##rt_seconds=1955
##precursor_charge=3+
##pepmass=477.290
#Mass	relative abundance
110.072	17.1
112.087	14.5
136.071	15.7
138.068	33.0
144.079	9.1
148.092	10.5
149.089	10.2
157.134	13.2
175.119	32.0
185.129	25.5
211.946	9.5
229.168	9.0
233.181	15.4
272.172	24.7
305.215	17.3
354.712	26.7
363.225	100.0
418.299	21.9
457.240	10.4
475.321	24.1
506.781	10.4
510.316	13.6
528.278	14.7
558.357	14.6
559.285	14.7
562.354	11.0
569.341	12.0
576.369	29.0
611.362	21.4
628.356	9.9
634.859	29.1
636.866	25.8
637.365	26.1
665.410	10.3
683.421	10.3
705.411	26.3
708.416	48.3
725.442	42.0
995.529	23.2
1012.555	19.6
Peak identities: [(175.12, "y1 +R"), (272.17, "y2 +P"), (725.44, "y6"), (363.23, "y6^2"), (1012.56, "y9 +GTE"), (506.78, "y9^2"), (418.30, "b1 +(+304.21)-L"), (475.32, "b2 +G"), (576.37, "b3 +T"), (705.41, "b4 +E"), (510.32, "y4-NH3"), (611.36, "y5-NH3"), (708.42, "y6-NH3"), (354.71, "y6-NH3^2"), (995.53, "y9-NH3"), (558.36, "b3-H2O"), (112.09, "Imm-R-NH3"), (305.22, "tag ion")]
Call: (+304.21)-LGTEPTVRPR
Match probability: 0.99
Molecular formula: C56[13C]7H109N17[15N]2O18
Theoretical neutral mass: 1428.8374 Da
Share of listed intensity explained: 60%
Bond coverage: 6 of 9
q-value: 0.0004
Organism: Mus musculus
Residues the ladder does not order: P5-R8

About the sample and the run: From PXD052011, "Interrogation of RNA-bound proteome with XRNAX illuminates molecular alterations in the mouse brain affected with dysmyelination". The sample under study is from Mus musculus. Sample details: material: whole brain. Cleavage enzyme: trypsin. MS/MS on Q Exactive HF-X, fragmentation by HCD.